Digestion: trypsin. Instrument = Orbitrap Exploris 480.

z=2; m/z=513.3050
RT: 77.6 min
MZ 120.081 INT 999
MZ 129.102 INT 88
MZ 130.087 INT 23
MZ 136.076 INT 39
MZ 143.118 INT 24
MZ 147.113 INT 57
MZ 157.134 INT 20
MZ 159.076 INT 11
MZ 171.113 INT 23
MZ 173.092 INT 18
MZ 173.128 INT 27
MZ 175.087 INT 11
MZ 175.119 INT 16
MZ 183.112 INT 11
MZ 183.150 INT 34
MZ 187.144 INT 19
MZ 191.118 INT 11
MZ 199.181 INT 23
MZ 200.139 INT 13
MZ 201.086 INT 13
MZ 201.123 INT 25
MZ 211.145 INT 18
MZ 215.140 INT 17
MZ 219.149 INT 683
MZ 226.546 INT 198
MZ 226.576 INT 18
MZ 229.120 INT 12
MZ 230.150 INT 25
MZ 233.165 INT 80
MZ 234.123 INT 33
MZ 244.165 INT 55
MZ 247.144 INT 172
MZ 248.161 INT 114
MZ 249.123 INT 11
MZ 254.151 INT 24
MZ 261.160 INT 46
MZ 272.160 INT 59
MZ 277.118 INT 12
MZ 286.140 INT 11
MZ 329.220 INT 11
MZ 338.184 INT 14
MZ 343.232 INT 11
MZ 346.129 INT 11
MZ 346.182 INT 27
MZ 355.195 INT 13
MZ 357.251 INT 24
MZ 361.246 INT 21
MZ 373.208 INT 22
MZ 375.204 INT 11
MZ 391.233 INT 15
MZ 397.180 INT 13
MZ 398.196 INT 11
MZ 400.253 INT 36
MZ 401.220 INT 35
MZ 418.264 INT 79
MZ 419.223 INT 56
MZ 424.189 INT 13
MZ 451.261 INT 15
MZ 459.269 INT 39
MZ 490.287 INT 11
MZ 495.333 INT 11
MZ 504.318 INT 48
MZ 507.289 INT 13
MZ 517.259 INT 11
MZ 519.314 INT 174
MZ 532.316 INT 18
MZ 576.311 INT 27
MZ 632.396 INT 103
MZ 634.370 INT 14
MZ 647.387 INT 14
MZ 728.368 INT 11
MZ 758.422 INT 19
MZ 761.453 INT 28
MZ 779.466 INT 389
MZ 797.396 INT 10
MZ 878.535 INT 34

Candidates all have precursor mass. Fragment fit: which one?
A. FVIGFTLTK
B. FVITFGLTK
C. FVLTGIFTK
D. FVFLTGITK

Answer: D
Matches (b and y ions) = 6 for A, 7 for B, 5 for C and 10 for D.

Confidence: 99%
Fragment matches:
147.113 → y1
248.161 → y2
361.246 → y3
418.264 → y4
519.314 → y5
632.396 → y6
779.466 → y7
878.535 → y8
247.144 → b2
507.289 → b4
129.102 → y1-H2O
130.087 → y1-NH3
230.150 → y2-H2O
343.232 → y3-H2O
400.253 → y4-H2O
201.123 → y4-NH3^2
761.453 → y7-H2O
219.149 → a2
143.118 → internal GI-CO
159.076 → internal TG
171.113 → internal GI
187.144 → internal LT-CO
215.140 → internal LT
233.165 → internal FL-CO
254.151 → internal LTG-H2O
261.160 → internal FL
272.160 → internal LTG
373.208 → internal TGIT
120.081 → immonium F